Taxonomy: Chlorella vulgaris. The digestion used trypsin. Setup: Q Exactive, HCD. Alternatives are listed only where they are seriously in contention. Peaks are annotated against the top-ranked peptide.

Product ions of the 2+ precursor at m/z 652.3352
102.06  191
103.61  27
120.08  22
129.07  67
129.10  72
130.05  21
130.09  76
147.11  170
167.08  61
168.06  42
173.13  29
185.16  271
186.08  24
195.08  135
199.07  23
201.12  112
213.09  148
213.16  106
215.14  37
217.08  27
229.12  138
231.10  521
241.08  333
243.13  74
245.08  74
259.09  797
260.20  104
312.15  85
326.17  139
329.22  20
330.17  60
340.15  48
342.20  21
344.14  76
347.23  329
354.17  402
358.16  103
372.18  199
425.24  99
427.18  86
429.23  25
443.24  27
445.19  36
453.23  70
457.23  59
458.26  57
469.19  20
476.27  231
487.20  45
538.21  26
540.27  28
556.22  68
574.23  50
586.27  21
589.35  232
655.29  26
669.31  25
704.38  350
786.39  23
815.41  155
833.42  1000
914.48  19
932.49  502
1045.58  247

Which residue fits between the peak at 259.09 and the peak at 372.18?
Delta = 113.09; match: leucine or isoleucine (L/I) (residue mass 113.08).

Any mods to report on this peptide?
Nope.

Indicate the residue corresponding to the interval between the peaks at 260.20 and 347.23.
Delta = 87.03; match: serine (S) (residue mass 87.03).

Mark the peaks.
147.11: y1 +K | 260.20: y2 +L | 347.23: y3 +S | 476.27: y4 +E | 589.35: y5 +I | 704.38: y6 +D | 833.42: y7 +E | 932.49: y8 +V | 1045.58: y9 +L | 259.09: b2 +EE | 372.18: b3 +L | 129.10: y1-H2O | 130.09: y1-NH3 | 329.22: y3-H2O | 458.26: y4-H2O | 815.41: y7-H2O | 914.48: y8-H2O | 241.08: b2-H2O | 354.17: b3-H2O | 453.23: b4-H2O | 102.06: a1 | 231.10: a2 | 173.13: int. SL-CO | 185.16: int. LV-CO | 199.07: int. ES-H2O | 201.12: int. SL | 213.16: int. LV | 215.14: int. EL-CO | 217.08: int. ES | 229.12: int. VE | 243.13: int. EL | 245.08: int. ED | 312.15: int. IES-H2O | 330.17: int. IES | 340.15: int. EDI-H2O | 342.20: int. ELV | 344.14: int. VED | 358.16: int. EDI | 445.19: int. DIES | 457.23: int. LVED | 487.20: int. EDIE

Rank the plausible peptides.
EELVEDIESLK [99%]